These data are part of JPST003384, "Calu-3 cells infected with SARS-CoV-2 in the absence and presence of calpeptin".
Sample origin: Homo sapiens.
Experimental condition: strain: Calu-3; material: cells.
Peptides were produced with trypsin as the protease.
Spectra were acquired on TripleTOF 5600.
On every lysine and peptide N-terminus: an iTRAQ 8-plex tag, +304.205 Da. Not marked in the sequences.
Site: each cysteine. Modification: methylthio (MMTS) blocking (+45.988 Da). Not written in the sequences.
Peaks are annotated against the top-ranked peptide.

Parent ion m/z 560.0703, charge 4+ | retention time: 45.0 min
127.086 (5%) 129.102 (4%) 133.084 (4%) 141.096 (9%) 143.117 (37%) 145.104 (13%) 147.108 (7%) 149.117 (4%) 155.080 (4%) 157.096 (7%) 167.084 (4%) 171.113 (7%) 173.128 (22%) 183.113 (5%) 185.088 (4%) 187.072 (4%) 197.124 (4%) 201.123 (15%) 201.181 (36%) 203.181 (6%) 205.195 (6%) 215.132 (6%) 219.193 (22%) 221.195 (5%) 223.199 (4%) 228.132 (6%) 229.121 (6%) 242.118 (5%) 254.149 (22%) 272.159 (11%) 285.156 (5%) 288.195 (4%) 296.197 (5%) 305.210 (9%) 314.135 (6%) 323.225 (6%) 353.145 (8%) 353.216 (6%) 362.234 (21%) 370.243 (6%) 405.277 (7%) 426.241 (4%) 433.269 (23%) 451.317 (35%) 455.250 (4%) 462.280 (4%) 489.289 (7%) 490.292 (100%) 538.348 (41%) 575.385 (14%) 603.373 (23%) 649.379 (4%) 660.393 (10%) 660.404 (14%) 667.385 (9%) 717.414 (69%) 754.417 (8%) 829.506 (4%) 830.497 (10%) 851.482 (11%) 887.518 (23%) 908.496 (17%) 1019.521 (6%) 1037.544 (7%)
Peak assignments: 451.317 [y1], 538.348 [y2], 667.385 [y3], 754.417 [y4], 851.482 [y5], 426.241 [y5^2+], 908.496 [y6], 1037.544 [y7], 362.234 [b1], 433.269 [b2], 490.292 [b3], 603.373 [b4], 660.393 [b5], 717.414 [b6], 830.497 [b7], 887.518 [b8], 649.379 [y3-18], 1019.521 [y7-18], 405.277 [a2], 127.086 [GP-28 internal], 143.117 [GI-28 internal], 155.080 [GP internal], 171.113 [GI internal], 173.128 [TV-28 internal], 183.113 [TV-18 internal], 187.072 [EG internal], 201.123 [TV internal], 228.132 [GIG internal], 254.149 [GIT-18 internal], 272.159 [GIT internal], 285.156 [GIGG internal], 314.135 [PSE internal], 305.210 [whole tag]
Match: GAGIGGLGITVEGPSESK
Conf.: confident
Lower-ranked matches: -
Chemical formula: C83[13C]14H165N25[15N]2O32 | Backbone bonds with an ion: 15 of 17 | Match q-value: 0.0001 | Protein: Filamin-B (FLNB, O75369) | Position in protein: 1355-1372 | Protein's organism: Homo sapiens | Neutral mass: 2236.252 Da